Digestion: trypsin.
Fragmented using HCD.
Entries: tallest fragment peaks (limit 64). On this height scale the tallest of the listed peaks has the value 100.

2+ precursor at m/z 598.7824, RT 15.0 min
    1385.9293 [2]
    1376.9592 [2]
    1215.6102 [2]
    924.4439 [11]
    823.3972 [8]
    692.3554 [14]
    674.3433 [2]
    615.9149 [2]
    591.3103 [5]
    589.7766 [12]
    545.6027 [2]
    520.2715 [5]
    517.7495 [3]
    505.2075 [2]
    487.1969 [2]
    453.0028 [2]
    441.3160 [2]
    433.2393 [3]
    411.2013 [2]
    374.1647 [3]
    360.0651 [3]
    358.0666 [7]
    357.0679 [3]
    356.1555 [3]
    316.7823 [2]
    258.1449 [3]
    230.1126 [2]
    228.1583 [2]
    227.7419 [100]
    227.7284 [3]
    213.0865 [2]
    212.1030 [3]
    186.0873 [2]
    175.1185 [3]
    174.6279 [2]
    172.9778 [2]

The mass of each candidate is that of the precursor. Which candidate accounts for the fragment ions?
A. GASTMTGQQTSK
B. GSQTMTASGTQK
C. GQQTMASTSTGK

Candidate B. b and y ions with a match: 1 for A, 8 for B and 1 for C.

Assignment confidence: confident, 99%
Assignments: {"y4": 433.2393, "y5": 520.2715, "y6": 591.3103, "y7": 692.3554, "y8": 823.3972, "y9": 924.4439, "b4": 374.1647, "b5": 505.2075, "y2-NH3": 258.1449, "y7-H2O": 674.3433, "y10-H2O++": 517.7495, "b4-H2O": 356.1555, "b5-H2O": 487.1969, "prec-H2O++": 589.7766}